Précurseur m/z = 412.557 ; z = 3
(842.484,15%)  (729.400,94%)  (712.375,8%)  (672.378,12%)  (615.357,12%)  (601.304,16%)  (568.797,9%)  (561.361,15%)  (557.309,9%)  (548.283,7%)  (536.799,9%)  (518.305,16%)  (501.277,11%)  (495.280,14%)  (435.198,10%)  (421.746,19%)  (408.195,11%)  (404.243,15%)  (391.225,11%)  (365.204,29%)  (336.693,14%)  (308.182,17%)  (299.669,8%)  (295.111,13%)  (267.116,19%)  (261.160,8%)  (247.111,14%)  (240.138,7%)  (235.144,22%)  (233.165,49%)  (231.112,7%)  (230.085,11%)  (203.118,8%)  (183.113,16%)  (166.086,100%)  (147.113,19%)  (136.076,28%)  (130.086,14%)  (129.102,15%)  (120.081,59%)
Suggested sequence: VM(+15.99)FIGGPNTRK, 99%
Modifications: oxidation on M2
Formula: C54H90N16O15S
Calculated mass: 1234.6492 Da
Share of listed intensity explained: 69%
Protein's organism: Homo sapiens
Precursor neutral mass: 1234.649 Da
Residues the ladder does not order: N8-R10
Fragment matches: [(120.081, "imm F"), (129.102, "y1-H2O"), (130.086, "y1-NH3"), (147.113, "y1"), (183.113, "b2-CH4SO"), (233.165, "internal-FI-CO"), (247.111, "b2"), (261.160, "internal-FI"), (267.116, "internal-M(+15.99)F-CO"), (295.111, "internal-M(+15.99)F"), (299.669, "y5-NH3++"), (308.182, "y5++"), (336.693, "y6++"), (365.204, "y7++"), (391.225, "prec-CH4SO+++"), (408.195, "internal-M(+15.99)FI"), (421.746, "y8++"), (495.280, "y9++"), (501.277, "y4-NH3"), (518.305, "y4"), (536.799, "y10-CH4SO++"), (557.309, "b6-CH4SO"), (568.797, "y10++"), (615.357, "y5"), (672.378, "y6"), (712.375, "y7-NH3"), (729.400, "y7"), (842.484, "y8")]

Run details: The sample under study is from Homo sapiens. The sample: method: Q Exactive, LC-MS/MS. enzyme=trypsin. Ions fragmented via HCD.